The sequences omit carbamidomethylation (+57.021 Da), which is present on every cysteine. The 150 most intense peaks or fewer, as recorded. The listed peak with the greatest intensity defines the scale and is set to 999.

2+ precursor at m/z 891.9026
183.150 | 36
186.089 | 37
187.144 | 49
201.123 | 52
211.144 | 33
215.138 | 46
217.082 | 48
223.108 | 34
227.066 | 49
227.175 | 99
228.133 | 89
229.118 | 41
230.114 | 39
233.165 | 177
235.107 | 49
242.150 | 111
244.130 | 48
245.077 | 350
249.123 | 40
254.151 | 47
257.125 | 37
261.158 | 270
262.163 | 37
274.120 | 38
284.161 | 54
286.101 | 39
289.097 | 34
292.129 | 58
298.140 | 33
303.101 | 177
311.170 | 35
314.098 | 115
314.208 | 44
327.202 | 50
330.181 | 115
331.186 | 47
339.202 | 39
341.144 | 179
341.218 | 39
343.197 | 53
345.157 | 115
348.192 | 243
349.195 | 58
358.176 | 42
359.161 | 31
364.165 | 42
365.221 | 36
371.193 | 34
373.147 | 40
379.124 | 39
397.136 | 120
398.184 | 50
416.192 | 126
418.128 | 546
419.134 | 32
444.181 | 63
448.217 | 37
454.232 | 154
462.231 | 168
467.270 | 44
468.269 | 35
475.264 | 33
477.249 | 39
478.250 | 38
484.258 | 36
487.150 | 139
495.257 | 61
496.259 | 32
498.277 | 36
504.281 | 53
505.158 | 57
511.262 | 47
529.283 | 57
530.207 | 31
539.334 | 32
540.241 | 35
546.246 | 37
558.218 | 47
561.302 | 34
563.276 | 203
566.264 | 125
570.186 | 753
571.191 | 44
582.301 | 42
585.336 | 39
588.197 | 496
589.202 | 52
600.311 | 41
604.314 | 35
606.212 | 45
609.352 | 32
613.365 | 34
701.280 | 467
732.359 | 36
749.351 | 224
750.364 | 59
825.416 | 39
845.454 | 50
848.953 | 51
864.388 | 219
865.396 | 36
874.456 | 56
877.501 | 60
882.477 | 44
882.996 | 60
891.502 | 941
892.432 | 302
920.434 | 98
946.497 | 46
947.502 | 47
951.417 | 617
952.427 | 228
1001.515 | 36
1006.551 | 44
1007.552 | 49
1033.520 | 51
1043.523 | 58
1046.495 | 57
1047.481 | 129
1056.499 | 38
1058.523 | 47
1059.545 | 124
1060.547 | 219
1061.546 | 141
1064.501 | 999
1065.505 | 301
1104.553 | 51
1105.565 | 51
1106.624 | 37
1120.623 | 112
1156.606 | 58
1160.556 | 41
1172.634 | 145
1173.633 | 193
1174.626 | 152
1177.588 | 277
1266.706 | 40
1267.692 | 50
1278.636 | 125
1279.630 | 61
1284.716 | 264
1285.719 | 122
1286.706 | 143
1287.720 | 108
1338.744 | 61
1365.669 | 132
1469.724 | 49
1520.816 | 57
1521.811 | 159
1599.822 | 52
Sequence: [+42.0106]-MEDSTILSDWTNSNK
Certainty: 0.99
Other possibilities: none
Elemental formula: C74H115N19O30S
Calculated monoisotopic mass: 1781.7778 Da
Intensity explained: 45%
Neutral mass: 1781.791 Da
Assignments: 187.144: internal TI-CO, 201.123: internal LS, 215.138: internal TI, 217.082: internal ED-CO, 227.066: internal ED-H2O, 227.175: internal IL, 244.130: y2-NH3, 245.077: internal ED, 261.158: y2, 262.163: y2 isotope, 303.101: b2, 314.208: internal ILS, 330.181: y3-H2O, 331.186: y3-H2O isotope, 348.192: y3, 349.195: y3 isotope, 418.128: b3, 419.134: b3 isotope, 462.231: y4, 487.150: b4-H2O, 505.158: b4, 546.246: y5-NH3, 563.276: y5, 588.197: b5-H2O, 589.202: b5-H2O isotope, 606.212: b5, 701.280: b6-H2O, 749.351: y6, 864.388: y7, 865.396: y7 isotope, 951.417: y8, 952.427: y8 isotope, 1046.495: y9-H2O, 1047.481: y9-NH3, 1064.501: y9, 1065.505: y9 isotope, 1160.556: y10-NH3, 1177.588: y10, 1278.636: y11, 1279.630: y11 isotope, 1365.669: y12

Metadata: Taxonomy: Homo sapiens. Recorded for this sample: run type: fraction series; material: cell lysate tryptic digest; method: 2D SCX-RP UHPLC-MS/MS, long gradients; fraction: SCX flow-through. MS/MS fragmentation: HCD.